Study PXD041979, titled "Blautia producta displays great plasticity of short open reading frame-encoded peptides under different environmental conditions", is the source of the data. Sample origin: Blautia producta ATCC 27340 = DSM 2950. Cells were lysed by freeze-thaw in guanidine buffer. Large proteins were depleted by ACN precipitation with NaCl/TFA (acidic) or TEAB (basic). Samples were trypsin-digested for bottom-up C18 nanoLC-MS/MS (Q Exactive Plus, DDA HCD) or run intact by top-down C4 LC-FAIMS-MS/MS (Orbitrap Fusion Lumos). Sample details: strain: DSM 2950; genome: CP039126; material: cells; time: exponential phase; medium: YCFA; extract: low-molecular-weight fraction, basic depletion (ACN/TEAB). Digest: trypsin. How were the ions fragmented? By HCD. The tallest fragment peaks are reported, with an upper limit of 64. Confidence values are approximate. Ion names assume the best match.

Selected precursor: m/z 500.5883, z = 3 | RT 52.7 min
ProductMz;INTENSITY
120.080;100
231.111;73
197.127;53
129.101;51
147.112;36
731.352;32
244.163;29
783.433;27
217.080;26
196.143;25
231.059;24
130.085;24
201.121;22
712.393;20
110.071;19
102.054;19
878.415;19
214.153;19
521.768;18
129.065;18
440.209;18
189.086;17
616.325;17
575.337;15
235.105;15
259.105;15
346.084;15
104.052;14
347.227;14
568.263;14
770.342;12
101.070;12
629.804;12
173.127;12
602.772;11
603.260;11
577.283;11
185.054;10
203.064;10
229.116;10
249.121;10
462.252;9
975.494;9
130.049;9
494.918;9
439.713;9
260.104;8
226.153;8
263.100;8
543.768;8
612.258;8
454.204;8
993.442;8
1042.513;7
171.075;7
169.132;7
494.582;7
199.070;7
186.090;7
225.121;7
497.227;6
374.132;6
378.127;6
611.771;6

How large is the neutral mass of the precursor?
1498.743 Da, obtained as 3 × (m/z − 1.00728).

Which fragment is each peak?
y1 at 147.11, y3 at 347.23, y4 at 462.25, y5 at 575.34, y6 at 712.39, y7 at 783.43, y9 2+ at 521.77, y11 2+ at 629.80, y1-H2O at 129.10, y1-NH3 at 130.09, y10-H2O 2+ at 577.28, b2-NH3 at 225.12, b4-H2O at 440.21, b7-H2O at 770.34, b8-H2O 2+ at 454.20, b10-H2O 2+ at 568.26, b11-H2O 2+ at 611.77, a1 at 101.07, a2 at 214.15, precursor-H2O 3+ at 494.58, immonium E at 102.05, immonium M at 104.05, immonium H at 110.07, precursor-H2O 3+ isotope at 494.92

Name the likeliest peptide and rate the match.
QISEMQAHIDSLK
Confidence: near certain, 99%

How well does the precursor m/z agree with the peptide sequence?
Calculated m/z 500.5889 implies an error of -1.3 ppm.

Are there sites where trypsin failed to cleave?
None were missed.

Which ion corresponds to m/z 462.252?
Ion y4 is the peak at m/z 462.252: the last 4 residues (DSLK), charge 1+.

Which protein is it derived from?
Phage protein (GXM18_17845, A0ABX6JAP7), residues 61 to 73.